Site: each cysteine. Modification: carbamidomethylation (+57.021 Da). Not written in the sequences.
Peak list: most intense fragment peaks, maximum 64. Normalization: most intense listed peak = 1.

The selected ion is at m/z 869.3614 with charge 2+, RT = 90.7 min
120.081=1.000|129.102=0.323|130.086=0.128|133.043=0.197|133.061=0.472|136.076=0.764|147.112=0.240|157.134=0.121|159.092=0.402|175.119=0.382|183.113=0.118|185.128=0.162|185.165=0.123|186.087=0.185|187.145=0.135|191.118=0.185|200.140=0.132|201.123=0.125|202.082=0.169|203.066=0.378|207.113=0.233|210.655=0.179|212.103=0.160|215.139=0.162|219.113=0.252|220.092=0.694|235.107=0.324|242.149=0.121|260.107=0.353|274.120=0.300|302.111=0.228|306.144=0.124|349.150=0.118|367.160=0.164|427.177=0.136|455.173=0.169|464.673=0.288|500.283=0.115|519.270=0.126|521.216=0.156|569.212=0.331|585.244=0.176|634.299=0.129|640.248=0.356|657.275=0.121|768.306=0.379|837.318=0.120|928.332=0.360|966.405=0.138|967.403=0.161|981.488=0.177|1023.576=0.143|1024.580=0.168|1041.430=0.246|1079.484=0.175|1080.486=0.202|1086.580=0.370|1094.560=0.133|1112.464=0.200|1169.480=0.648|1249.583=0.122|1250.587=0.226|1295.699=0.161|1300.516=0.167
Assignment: DAMHNAQCLAGMAFSN, probability 99%
Formula: C70H108N22O24S3
Error: +0.8 ppm
Intensity explained: 59%
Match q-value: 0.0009
Observed mass: 1736.708 Da
Specificity: one end was not made by the enzyme
Peak annotations: 120.081 [immonium F], 133.043 [immonium C(cam)], 133.061 [y1], 157.134 [internal LA-CO], 185.128 [internal LA], 186.087 [internal NA], 191.118 [internal AF-CO], 202.082 [y2-H2O], 203.066 [y2-NH3], 207.113 [internal FS-CO], 219.113 [internal AF], 220.092 [y2], 235.107 [internal FS], 242.149 [internal LAG], 260.107 [internal AGM], 274.120 [internal CL], 306.144 [internal AFS], 349.150 [y3-H2O], 367.160 [y3], 427.177 [a4], 455.173 [b4], 464.673 [b8++], 521.216 [b9++], 569.212 [b5], 585.244 [b11++], 640.248 [b6], 768.306 [b7], 928.332 [b8], 1041.430 [b9], 1112.464 [b10], 1169.480 [b11], 1300.516 [b12]

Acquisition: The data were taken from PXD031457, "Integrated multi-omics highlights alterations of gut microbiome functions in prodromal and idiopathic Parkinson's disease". Multi-omics study (metagenomics, metatranscriptomics, metabolomics and metaproteomics) of fecal microbiomes from people with Parkinson's disease, people with idiopathic REM sleep behaviour disorder (a prodrome of Parkinson's disease) and healthy controls. These runs are label-free metaproteomics of stool samples, aimed at functional differences of the gut microbiome between the groups. Sample conditions: organism: human gut metagenome; material: feces. Digestion: trypsin. Acquisition instrument: Q Exactive HF.